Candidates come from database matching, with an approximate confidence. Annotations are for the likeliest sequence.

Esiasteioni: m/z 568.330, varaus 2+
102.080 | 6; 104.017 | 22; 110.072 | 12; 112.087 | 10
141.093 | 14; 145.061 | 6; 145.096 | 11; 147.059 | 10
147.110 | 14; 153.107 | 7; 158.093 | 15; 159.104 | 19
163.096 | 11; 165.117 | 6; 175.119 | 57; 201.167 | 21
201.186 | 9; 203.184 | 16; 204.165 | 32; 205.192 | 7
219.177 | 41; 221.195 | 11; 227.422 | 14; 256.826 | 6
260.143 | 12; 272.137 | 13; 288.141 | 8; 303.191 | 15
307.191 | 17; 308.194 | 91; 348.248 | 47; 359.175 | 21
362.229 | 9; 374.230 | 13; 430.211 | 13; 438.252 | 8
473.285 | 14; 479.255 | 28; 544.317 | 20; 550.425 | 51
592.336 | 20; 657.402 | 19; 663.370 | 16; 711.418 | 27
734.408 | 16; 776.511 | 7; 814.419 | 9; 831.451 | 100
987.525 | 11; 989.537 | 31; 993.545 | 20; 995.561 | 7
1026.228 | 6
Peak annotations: 175.119 [y1]; 473.285 [y4]; 544.317 [y5]; 657.402 [y6]; 479.255 [b1]; 592.336 [b2]; 663.370 [b3]; 734.408 [b4]; 158.093 [y1-NH3]; 272.137 [y2-NH3]; 112.087 [imm R-NH3]
Peptide matches:
* [+304.2054]-C[+71.0371]IAALNR (good)
Mods: an iTRAQ 8-plex tag on the N-terminus and propionamide on C1 | Elemental formula: C41[13C]7H86N15[15N]O13S | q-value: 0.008 | Neutral mass: 1134.645 Da

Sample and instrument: The sample was prepared from Capra hircus. Sample conditions: strain: Anhui white goat; material: ovary; itraq mix: prepubertal and pubertal ovaries. The enzyme used for digestion was trypsin. Spectra from Q Exactive HF.